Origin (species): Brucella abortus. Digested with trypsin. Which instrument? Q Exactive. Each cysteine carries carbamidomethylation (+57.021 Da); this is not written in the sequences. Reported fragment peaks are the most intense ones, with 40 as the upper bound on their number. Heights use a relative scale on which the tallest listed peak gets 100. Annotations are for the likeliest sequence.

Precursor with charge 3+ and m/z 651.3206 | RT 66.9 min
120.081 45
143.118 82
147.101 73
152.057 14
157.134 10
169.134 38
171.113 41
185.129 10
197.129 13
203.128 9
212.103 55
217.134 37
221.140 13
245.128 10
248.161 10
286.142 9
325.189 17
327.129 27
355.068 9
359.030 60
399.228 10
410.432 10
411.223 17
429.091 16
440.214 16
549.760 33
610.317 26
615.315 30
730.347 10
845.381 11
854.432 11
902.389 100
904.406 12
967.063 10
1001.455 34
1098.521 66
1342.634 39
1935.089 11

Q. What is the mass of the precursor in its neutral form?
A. M = (m/z − 1.00728) × 3 = 1950.940 Da.

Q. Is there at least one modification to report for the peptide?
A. No, none.

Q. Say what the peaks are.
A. y2 (248.16), y3 (411.22), y5 (615.32), y6 (730.35), y7 (845.38), y8 (902.39), y9 (1001.46), y10 (1098.52), y10 2+ (549.76), y12 (1342.63), b2 (171.11), b3 (286.14), b6 (610.32), b8 (854.43), a2 (143.12), int PV-CO (169.13), int PV (197.13), int PN (212.10), int PF-CO (217.13), int PF (245.13), int PNI (325.19), int DPN (327.13), int IDPN (440.21), immonium F (120.08)

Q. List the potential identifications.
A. GIDPNIPFPVGDDGFYTK
P(correct): 99%
Next best: n/a